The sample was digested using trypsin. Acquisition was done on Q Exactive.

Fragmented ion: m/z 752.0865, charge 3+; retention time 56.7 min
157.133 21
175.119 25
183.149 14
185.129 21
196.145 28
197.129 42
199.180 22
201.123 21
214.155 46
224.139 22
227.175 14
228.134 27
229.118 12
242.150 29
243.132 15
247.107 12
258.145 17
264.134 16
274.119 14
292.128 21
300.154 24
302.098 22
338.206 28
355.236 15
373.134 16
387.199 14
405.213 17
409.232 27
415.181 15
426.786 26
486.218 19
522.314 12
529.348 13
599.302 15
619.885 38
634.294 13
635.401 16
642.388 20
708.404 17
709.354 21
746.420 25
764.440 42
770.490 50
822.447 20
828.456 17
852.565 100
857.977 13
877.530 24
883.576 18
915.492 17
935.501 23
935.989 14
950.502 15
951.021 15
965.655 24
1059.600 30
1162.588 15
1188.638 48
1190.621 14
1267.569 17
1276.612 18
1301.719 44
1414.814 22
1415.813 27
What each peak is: {"y10": 1188.638, "a2": 214.155, "y11": 1301.719, "y13^2+": 764.440, "y9": 1059.600, "b2": 242.150, "b3-NH3": 338.206, "y12 13C": 1415.813, "p-NH3^3+": 746.420, "int LGE": 300.154, "y12": 1414.814, "b2-H2O": 224.139, "b7-H2O": 709.354, "y6": 642.388, "b8-H2O": 822.447, "y2-H2O": 258.145, "int GEAD": 373.134, "b3": 355.236, "y17^2+": 950.502}
Rank 1: QLLGEADILIENFRPGVLEK (probable, 90%)
Mods: none
Molecular formula: C102H168N26O31
Error: +0.3 ppm
Share of listed intensity explained: 35%
Cleavages seen: 8 of 19
Order not shown by the fragments: Q1-L2, G4-D7, N12-R14, P15-K20